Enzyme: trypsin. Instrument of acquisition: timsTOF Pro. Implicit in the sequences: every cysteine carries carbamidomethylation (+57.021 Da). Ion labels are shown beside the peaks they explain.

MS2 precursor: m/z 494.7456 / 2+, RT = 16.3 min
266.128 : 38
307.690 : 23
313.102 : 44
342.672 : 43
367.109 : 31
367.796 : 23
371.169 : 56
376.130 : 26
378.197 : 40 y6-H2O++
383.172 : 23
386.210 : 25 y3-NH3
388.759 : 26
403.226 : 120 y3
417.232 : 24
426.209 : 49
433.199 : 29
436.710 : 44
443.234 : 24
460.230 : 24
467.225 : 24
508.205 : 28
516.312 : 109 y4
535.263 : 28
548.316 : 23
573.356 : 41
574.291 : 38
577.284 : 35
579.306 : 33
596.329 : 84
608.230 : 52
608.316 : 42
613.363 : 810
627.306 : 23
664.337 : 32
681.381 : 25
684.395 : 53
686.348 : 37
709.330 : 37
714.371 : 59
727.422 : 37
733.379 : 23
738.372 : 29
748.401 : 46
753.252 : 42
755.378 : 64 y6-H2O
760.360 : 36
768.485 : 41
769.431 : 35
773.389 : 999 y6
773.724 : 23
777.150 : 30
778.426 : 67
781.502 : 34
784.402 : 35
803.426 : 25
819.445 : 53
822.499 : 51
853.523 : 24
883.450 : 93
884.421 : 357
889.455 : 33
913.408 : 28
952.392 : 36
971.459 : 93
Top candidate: QSPCIVER
How sure: more likely than not
Alternative assignments: QSCPIVER, less likely
Neutral mass: 987.477 Da